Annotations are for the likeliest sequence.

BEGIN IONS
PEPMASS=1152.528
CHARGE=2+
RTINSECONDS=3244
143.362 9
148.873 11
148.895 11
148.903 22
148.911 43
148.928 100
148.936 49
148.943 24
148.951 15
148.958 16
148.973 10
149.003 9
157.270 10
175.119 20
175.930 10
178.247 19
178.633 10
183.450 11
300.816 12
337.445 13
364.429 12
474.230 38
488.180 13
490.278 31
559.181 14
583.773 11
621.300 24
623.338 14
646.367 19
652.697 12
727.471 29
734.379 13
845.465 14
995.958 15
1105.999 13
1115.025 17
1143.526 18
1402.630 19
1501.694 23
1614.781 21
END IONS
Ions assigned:
175.119 → y1
474.230 → y4
621.300 → y5
734.379 → y6
1402.630 → y11
1501.694 → y12
1614.781 → y13
559.181 → b6-H2O
1143.526 → p-H2O^2
Top hit: EDAM[+15.9949]GGILVM[+31.9898]NDYILFPSDR
Probability correct: 40%

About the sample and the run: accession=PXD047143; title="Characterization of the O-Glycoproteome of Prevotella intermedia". The sample was obtained from Prevotella intermedia ATCC 25611 = DSM 20706. Conditions of this sample: strain: ATCC 25611. Protease for the digest: trypsin. The experiment used Orbitrap Fusion Lumos as its mass spectrometer.